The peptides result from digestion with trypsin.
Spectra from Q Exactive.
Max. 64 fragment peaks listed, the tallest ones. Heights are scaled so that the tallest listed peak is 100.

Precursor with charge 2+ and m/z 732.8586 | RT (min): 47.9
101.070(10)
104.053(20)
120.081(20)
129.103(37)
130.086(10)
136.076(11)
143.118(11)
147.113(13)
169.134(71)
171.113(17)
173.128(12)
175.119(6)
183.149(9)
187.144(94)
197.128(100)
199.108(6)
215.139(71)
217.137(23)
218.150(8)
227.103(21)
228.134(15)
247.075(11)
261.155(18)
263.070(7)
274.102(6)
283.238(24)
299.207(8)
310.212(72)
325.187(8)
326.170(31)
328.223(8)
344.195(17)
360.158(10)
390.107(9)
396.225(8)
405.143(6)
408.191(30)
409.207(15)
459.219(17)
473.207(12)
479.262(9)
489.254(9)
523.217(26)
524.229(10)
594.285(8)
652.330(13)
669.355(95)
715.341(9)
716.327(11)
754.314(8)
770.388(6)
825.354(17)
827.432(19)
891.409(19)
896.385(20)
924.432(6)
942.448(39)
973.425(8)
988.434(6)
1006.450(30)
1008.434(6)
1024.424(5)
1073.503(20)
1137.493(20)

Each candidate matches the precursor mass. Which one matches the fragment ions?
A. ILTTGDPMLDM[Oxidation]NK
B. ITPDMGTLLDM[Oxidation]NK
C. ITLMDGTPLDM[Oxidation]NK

ITLMDGTPLDM[Oxidation]NK, choice C. Counting the matched b and y ions gives 6 for A, 6 for B and 8 for C.

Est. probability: 0.99
Annotation:
104.053: immonium M
129.103: y1-H2O
130.086: y1-NH3
147.113: y1
187.144: a2
197.128: b2-H2O
199.108: internal-TP
215.139: b2
247.075: internal-MD
261.155: y2
263.070: internal-DM[Oxidation]
274.102: internal-DGT
310.212: b3-H2O
326.170: internal-PLD
328.223: b3
344.195: y3-CH4SO
360.158: internal-LMD
405.143: internal-MDGT
408.191: y3
459.219: y4-CH4SO
473.207: internal-PLDM[Oxidation]
523.217: y4
669.355: y6-CH4SO
715.341: y6-H2O
716.327: y6-NH3
827.432: y8-CH4SO
942.448: y9-CH4SO
988.434: y9-H2O
1006.450: y9
1137.493: y10
Further peaks fit a co-eluting peptide: VAGVDMSSPEPVQAAC[Carbamidomethyl]DNFAK (3+), giving b2 171.113, y2 218.150, b3 228.134, y4 479.262, y5 594.285, y7 825.354, b10 973.425